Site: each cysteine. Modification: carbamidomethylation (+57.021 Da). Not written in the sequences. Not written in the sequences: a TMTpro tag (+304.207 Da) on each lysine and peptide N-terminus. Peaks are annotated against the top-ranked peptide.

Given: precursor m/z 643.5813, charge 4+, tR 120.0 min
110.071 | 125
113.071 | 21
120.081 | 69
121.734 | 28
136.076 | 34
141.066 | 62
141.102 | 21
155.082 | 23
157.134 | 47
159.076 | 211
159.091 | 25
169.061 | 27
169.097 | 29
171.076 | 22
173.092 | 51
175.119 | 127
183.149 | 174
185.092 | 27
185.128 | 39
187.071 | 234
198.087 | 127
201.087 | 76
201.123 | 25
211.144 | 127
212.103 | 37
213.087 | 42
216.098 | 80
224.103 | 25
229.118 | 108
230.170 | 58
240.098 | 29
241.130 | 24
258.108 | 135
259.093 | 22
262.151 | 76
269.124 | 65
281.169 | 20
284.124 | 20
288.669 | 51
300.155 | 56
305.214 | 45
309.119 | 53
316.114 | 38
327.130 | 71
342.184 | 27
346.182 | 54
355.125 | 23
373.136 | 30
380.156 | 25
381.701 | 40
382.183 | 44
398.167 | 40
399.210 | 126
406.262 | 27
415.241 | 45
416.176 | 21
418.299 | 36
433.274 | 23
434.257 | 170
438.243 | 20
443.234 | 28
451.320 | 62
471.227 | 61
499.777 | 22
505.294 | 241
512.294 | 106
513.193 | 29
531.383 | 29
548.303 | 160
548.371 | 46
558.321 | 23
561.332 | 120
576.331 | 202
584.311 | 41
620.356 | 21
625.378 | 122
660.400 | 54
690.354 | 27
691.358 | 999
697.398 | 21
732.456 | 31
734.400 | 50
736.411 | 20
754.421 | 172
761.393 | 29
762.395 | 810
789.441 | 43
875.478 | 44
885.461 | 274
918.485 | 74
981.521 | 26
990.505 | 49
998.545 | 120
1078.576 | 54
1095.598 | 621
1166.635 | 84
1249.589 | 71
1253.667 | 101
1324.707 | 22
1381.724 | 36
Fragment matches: y1 at 175.12, y2 at 262.15, y3 at 399.21, y4 at 512.29, y5 at 625.38, y6 at 754.42, y7 at 885.46, y7++ at 443.23, y8 at 998.55, y8++ at 499.78, y9 at 1095.60, y9++ at 548.30, y10 at 1166.64, y11 at 1253.67, y12 at 1324.71, y13 at 1381.72, b1 at 434.26, b2 at 505.29, b3 at 576.33, b4 at 691.36, b5 at 762.40, b6 at 875.48, b7 at 990.51, y3-NH3 at 382.18, y6-H2O at 736.41, y8-NH3 at 981.52, y9-NH3 at 1078.58, b3-H2O at 558.32, a1 at 406.26, a5 at 734.40, internal AS-H2O at 141.07, internal AP-CO at 141.10, internal AI-CO at 157.13, internal AS at 159.08, internal AP at 169.10, internal AE-CO at 173.09, internal PL-CO at 183.15, internal AI at 185.13, internal AD at 187.07, internal GAS-H2O at 198.09, internal AE at 201.09, internal ID-CO at 201.12, internal PL at 211.14, internal GAS at 216.10, internal ID at 229.12, internal AAD at 258.11, internal DAI at 300.16, internal DAE at 316.11, internal PLM at 342.18, internal DAEG at 373.14, internal PLME at 471.23, internal PLMEL at 584.31, internal PLMELL at 697.40, immonium H at 110.07, tag ion at 305.21
Candidate: EAADAIDAEGASAPLMELLHSR, confident
PTMs: only the fixed ones | Theoretical neutral mass: 2570.2971 Da | Error: -0.4 ppm | Share of listed intensity explained: 80% | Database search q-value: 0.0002 | Source protein: Junction plakoglobin (JUP, P14923) | Position in protein: 616-637

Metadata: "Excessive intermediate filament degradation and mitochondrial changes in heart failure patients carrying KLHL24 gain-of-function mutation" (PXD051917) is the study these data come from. The biological material was derived from Homo sapiens. Proteins were cut into peptides with trypsin. For these measurements the instrument was Orbitrap Exploris 480 and fragmentation was done by HCD.